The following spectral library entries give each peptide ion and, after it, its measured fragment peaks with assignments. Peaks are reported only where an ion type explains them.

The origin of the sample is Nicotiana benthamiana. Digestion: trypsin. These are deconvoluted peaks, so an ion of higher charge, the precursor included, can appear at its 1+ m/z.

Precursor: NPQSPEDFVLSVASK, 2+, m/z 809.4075
mz 101.0709 intens 28 [Q immonium] | mz 102.0547 intens 9 [E immonium] | mz 120.0807 intens 23 [F immonium] | mz 129.1022 intens 28 [y1-H2O+] | mz 130.0862 intens 4 [y1-NH3+] | mz 147.1128 intens 15 [y1+] |
mz 184.1084 intens 7 [a2+] | mz 195.0766 intens 4 [b2-NH3+] | mz 212.1031 intens 11 [b2+] | mz 234.1454 intens 7 [y2+] | mz 305.1825 intens 11 [y3+] | mz 313.1510 intens 10 [internal PQS] |
mz 322.1512 intens 5 [b3-H2O+] | mz 323.1351 intens 11 [b3-NH3+] | mz 340.1622 intens 15 [b3+] | mz 410.1671 intens 6 [b4-NH3+] | mz 427.1935 intens 15 [b4+] | mz 491.2827 intens 16 [y5+] |
mz 604.3685 intens 9 [y6+] | mz 639.8345 intens 4 [y12++] | mz 694.8554 intens 5 [y13-H2O++] | mz 703.4379 intens 6 [y7+] | mz 800.9040 intens 6 [p-NH3++] | mz 850.5028 intens 7 [y8+] |
mz 965.5305 intens 5 [y9+] | mz 1094.5634 intens 8 [y10+] | mz 1191.6251 intens 100 [y11+] | mz 1278.6575 intens 52 [y12+] | mz 1389.6895 intens 7 [y13-NH3+] | mz 1503.7733 intens 30 [y14+]
Estimated probability: 0.99

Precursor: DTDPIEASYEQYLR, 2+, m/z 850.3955
mz 101.0708 intens 2 [Q immonium] | mz 136.0755 intens 4 [Y immonium] | mz 175.1188 intens 13 [y1+] | mz 183.1490 intens 37 [internal PI-CO] | mz 185.0918 intens 3 [internal DP-CO] | mz 189.0868 intens 4 [a2+] |
mz 199.0711 intens 14 [b2-H2O+] | mz 211.1439 intens 18 [internal PI] | mz 213.0867 intens 5 [internal DP] | mz 215.1386 intens 1 [internal IE-CO] | mz 217.0817 intens 5 [b2+] | mz 243.1337 intens 2 [internal IE] |
mz 288.2029 intens 5 [y2+] | mz 314.0979 intens 12 [b3-H2O+] | mz 326.1707 intens 5 [internal DPI] | mz 332.1084 intens 8 [b3+] | mz 340.1865 intens 19 [internal PIE] | mz 411.1500 intens 2 [b4-H2O+] |
mz 411.2234 intens 9 [internal PIEA] | mz 427.2180 intens 2 [internal TDPI] | mz 429.1614 intens 17 [b4+] | mz 451.2657 intens 6 [y3+] | mz 455.2130 intens 5 [internal DPIE] | mz 498.2551 intens 2 [internal PIEAS] |
mz 514.2507 intens 3 [a5+] | mz 542.2449 intens 5 [b5+] | mz 653.2757 intens 2 [b6-H2O+] | mz 671.2878 intens 8 [b6+] | mz 708.3667 intens 13 [y5+] | mz 724.3173 intens 2 [b7-H2O+] |
mz 742.3234 intens 8 [b7+] | mz 829.3522 intens 2 [b8+] | mz 871.4300 intens 24 [y6+] | mz 958.4617 intens 62 [y7+] | mz 1011.4794 intens 2 [y8-H2O+] | mz 1029.4985 intens 77 [y8+] |
mz 1140.5287 intens 10 [y9-H2O+] | mz 1158.5403 intens 100 [y9+] | mz 1271.6252 intens 21 [y10+] | mz 1350.6671 intens 8 [y11-H2O+] | mz 1368.6783 intens 72 [y11+] | mz 1483.7100 intens 4 [y12+]
Estimated probability: 0.99

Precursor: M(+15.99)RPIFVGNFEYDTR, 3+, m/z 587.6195
mz 102.0548 intens 10 [E immonium] | mz 120.0807 intens 98 [F immonium] | mz 136.0756 intens 20 [Y immonium] | mz 172.0715 intens 6 [internal GN] | mz 175.1187 intens 13 [y1+] | mz 183.1491 intens 6 [internal PI-CO] |
mz 211.1441 intens 7 [internal PI] | mz 249.1234 intens 5 [internal FE-CO] | mz 276.1667 intens 62 [y2+] | mz 277.1182 intens 5 [internal FE] | mz 391.1935 intens 12 [y3+] | mz 486.2856 intens 5 [a4+] |
mz 514.2800 intens 34 [b4+] | mz 539.7786 intens 5 [b9++] | mz 554.2563 intens 54 [y4+] | mz 597.3511 intens 6 [b5-CH4SO+] | mz 633.3532 intens 12 [a5+] | mz 661.3485 intens 100 [b5+] |
mz 665.2874 intens 7 [y5-H2O+] | mz 683.2992 intens 48 [y5+] | mz 696.4189 intens 5 [b6-CH4SO+] | mz 732.4222 intens 8 [a6+] | mz 753.4415 intens 6 [b7-CH4SO+] | mz 760.4175 intens 30 [b6+] |
mz 817.4402 intens 32 [b7+] | mz 830.3673 intens 30 [y6+] | mz 867.4824 intens 8 [b8-CH4SO+] | mz 927.3842 intens 4 [y7-NH3+] | mz 931.4726 intens 34 [b8+] | mz 944.4088 intens 12 [y7+] |
mz 984.4036 intens 29 [y8-NH3+] | mz 1001.4305 intens 35 [y8+] | mz 1083.4709 intens 5 [y9-NH3+] | mz 1100.5050 intens 5 [y9+]
Estimated probability: 0.99

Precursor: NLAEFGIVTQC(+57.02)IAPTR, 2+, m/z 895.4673
mz 120.0807 intens 4 [F immonium] | mz 143.1177 intens 7 [internal GI-CO] | mz 171.1126 intens 17 [internal GI] | mz 200.1391 intens 23 [a2+] | mz 201.0866 intens 3 [internal AE] | mz 228.1340 intens 29 [b2+] |
mz 282.1425 intens 4 [b3-NH3+] | mz 299.1711 intens 18 [b3+] | mz 334.1399 intens 3 [internal EFG] | mz 373.2191 intens 22 [y3+] | mz 428.2139 intens 16 [b4+] | mz 444.2559 intens 18 [y4+] |
mz 473.7452 intens 3 [y8++] | mz 557.3408 intens 4 [y5+] | mz 615.2757 intens 5 [b6-NH3+] | mz 632.3035 intens 6 [b6+] | mz 717.3736 intens 11 [y6+] | mz 745.3882 intens 8 [b7+] |
mz 827.4332 intens 3 [b8-NH3+] | mz 845.4311 intens 14 [y7+] | mz 946.4783 intens 100 [y8+] | mz 1045.5436 intens 57 [y9+] | mz 1055.5605 intens 23 [b10-H2O+] | mz 1158.6240 intens 18 [y10+] |
mz 1215.6504 intens 54 [y11+] | mz 1362.7178 intens 45 [y12+] | mz 1491.7615 intens 23 [y13+] | mz 1562.7982 intens 15 [y14+]
Estimated probability: 0.99

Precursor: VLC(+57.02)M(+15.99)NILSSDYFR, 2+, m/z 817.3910
mz 120.0807 intens 23 [F immonium] | mz 133.0429 intens 19 [C(cam) immonium] | mz 136.0756 intens 20 [Y immonium] | mz 175.1188 intens 26 [y1+] | mz 185.1647 intens 18 [a2+] | mz 213.1595 intens 8 [b2+] |
mz 322.1871 intens 5 [y2+] | mz 373.1900 intens 10 [b3+] | mz 422.1154 intens 13 [internal C(+57.02)M(+15.99)N] | mz 485.2506 intens 13 [y3+] | mz 535.1995 intens 14 [internal LC(+57.02)M(+15.99)N] | mz 600.2770 intens 5 [y4+] |
mz 617.2432 intens 4 [b5-NH3+] | mz 634.2704 intens 6 [b5+] | mz 687.3083 intens 17 [y5+] | mz 719.3544 intens 5 [a6+] | mz 747.3529 intens 8 [b6+] | mz 774.3408 intens 63 [y6+] |
mz 887.4246 intens 100 [y7+] | mz 1000.5088 intens 23 [y8+] | mz 1114.5513 intens 36 [y9+] | mz 1197.5873 intens 14 [y10-CH4SO+] | mz 1261.5864 intens 15 [y10+] | mz 1357.6171 intens 12 [y11-CH4SO+] |
mz 1404.6031 intens 8 [y11-NH3+] | mz 1421.6162 intens 21 [y11+]
Estimated probability: 0.99

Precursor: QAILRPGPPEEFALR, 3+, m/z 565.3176
mz 101.0707 intens 6 [a1+] | mz 120.0806 intens 7 [F immonium] | mz 155.0813 intens 11 [internal PG] | mz 172.1078 intens 9 [a2+] | mz 175.1187 intens 12 [y1+] | mz 182.0921 intens 12 [b2-H2O+] |
mz 183.0762 intens 3 [b2-NH3+] | mz 200.1027 intens 6 [b2+] | mz 296.1600 intens 3 [b3-NH3+] | mz 311.1827 intens 3 [internal RPG] | mz 313.1868 intens 3 [b3+] | mz 359.2393 intens 5 [y3+] |
mz 506.3079 intens 14 [y4+] | mz 719.4185 intens 48 [b7-NH3+] | mz 764.3928 intens 13 [y6+] | mz 861.4451 intens 48 [y7+] | mz 958.4977 intens 25 [y8+] | mz 1015.5155 intens 4 [y9+] |
mz 1112.5724 intens 20 [y10+] | mz 1170.6221 intens 5 [b11-H2O+] | mz 1250.6558 intens 5 [y11-H2O+] | mz 1268.6775 intens 40 [y11+] | mz 1317.6938 intens 3 [b12-H2O+] | mz 1363.7477 intens 5 [y12-H2O+] |
mz 1381.7554 intens 73 [y12+] | mz 1388.7319 intens 7 [b13-H2O+] | mz 1494.8401 intens 100 [y13+] | mz 1565.8774 intens 35 [y14+]
Estimated probability: 0.99